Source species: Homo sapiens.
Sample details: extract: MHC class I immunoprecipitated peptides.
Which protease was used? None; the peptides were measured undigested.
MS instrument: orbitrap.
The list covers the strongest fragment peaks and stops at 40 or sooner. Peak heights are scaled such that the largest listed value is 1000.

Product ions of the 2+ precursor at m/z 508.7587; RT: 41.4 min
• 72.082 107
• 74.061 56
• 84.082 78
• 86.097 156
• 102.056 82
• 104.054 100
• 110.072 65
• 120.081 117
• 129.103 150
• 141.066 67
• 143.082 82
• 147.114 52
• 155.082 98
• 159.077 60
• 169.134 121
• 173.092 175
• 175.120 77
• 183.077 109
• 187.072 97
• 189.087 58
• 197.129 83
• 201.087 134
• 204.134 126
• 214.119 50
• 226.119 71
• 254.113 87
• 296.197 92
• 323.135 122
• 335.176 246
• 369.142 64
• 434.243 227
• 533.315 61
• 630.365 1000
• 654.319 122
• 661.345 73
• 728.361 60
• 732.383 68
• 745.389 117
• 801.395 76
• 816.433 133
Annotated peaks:
y1: 147.114
y2: 204.134
y3: 335.176
y4: 434.243
y5: 533.315
y6: 630.365
y7: 745.389
y8: 816.433
b2: 201.087
y1-18: 129.103
y7-17: 728.361
b2-18: 183.077
b3-18: 254.113
b4-18: 369.142
a1: 102.056
a2: 173.092
internal AA: 143.082
internal AD-28: 159.077
internal PV-28: 169.134
internal AD: 187.072
internal PV: 197.129
internal PVV: 296.197
immonium V: 72.082
immonium K-17: 84.082
immonium M: 104.054
Hits:
1. EAADPVVMGK (prob. 0.99)
Molecular formula: C43H73N11O15S
Mass error: +2.0 ppm
Matched intensity: 74%
Cleavages seen: 8 of 9
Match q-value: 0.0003
Neutral mass: 1015.503 Da
Residues the ladder does not order: E1-A2